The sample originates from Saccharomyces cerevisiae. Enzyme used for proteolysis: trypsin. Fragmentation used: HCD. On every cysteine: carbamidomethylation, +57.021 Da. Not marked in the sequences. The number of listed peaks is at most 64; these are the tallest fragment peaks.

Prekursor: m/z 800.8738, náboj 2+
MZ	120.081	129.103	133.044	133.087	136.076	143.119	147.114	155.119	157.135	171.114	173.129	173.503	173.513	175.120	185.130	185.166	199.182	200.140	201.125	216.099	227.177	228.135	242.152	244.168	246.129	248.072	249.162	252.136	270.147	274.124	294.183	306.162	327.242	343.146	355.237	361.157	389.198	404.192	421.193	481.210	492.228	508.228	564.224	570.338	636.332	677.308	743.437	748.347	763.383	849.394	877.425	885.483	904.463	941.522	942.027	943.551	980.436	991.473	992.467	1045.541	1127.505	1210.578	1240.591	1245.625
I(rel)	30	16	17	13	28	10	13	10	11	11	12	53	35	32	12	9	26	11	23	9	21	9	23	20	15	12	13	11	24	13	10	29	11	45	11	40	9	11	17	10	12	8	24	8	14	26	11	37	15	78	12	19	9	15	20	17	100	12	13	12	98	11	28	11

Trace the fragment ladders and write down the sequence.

At charge 2+, a precursor m/z of 800.8738 gives a neutral mass of 1599.733 Da.

The y series is read from the C-terminus and starts from water plus a proton (19.018):
y1 175.120: +156.102 = R
y3 404.192: +229.072 = a gap (could be D + N, in either order)
y4 564.224: +160.032 = C(+57.02)
y5 677.308: +113.084 = L/I
y6 748.347: +71.039 = A
y7 849.394: +101.047 = T
y8 980.436: +131.042 = M
y9 1127.505: +147.069 = F
y10 1240.591: +113.086 = L/I
MH+ - last y ion: 360.15 = a gap of unknown composition

b series | from N-terminus | start H+ (1.007):
b2 201.125: +200.118 = a gap (could be L/I + S, or T + V, in either order)
b3 361.157: +160.032 = C(+57.02)

Putting the steps together: [gap 200.118]CLFMTALC[gap 229.072]R. This is not a full sequence. L is written for L/I.

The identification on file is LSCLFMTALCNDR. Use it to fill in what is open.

LS weighs 200.116, for the gap of 200.118.
ND weighs 229.070, for the gap of 229.072.
Peptide mass: 1599.721 Da (calculated).

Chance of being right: 99%
Matched peaks: y8 at 980.436 | y9 at 1127.505 | y7 at 849.394 | b3-H2O at 343.146 | b3 at 361.157 | y6 at 748.347 | y1 at 175.120 | Imm-F at 120.081 | y10 at 1240.591 | y5 at 677.308 | y4 at 564.224 | b2 at 201.125 | Imm-C(cam) at 133.044 | int(CLF) at 421.193 | int(CL-CO) at 246.129 | int(CL) at 274.124 | a2 at 173.129 | int(SC) at 248.072 | int(AL) at 185.130 | int(AL-CO) at 157.135 | y3 at 404.192 | int(SCLF) at 508.228